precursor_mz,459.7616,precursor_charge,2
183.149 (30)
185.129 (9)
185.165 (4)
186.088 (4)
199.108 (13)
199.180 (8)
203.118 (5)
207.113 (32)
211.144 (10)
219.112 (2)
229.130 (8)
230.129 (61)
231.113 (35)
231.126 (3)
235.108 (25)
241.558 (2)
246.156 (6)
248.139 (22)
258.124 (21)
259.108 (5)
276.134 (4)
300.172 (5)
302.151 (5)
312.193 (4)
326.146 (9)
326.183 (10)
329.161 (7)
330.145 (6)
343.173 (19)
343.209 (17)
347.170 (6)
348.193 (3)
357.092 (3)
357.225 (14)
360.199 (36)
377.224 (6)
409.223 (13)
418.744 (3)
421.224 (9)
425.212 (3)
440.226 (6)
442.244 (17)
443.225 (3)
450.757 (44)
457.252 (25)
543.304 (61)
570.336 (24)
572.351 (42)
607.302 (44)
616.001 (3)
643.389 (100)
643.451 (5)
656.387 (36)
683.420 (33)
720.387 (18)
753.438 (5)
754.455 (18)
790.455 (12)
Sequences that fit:
1) QFALVNAR (confidence 99%)
Mods: none
Formula: C41H67N13O11
Theoretical neutral mass: 917.5083 Da
Precursor mass error: +0.4 ppm
Bonds covered: 5 of 7
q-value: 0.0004
Taxon: Chlorobaculum tepidum
Measured neutral mass: 917.509 Da
What each peak is: y2-NH3 (229.13), y2 (246.16), a2 (248.14), b2-H2O (258.12), b2-NH3 (259.11), b2 (276.13), b3-H2O (329.16), b3-NH3 (330.15), y3-NH3 (343.17), b3 (347.17), y3 (360.20), b4-H2O (442.24), b4-NH3 (443.23), parent-H2O²⁺ (450.76), y5 (572.35), y6 (643.39), y7 (790.46)
Further peaks fit a co-eluting peptide: YALLNPAR (2+), giving b2 (235.11), y3 (343.21), b3 (348.19), y4 (457.25), y5 (570.34), y6 (683.42), y7 (754.46)

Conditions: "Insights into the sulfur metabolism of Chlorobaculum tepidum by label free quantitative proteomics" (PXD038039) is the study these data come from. Sample origin: Chlorobaculum tepidum TLS. Sample conditions: material: extracellular sulfur globules; time: 40 hours post incubation. The digest was prepared with trypsin. The spectra were recorded with HCD fragmentation.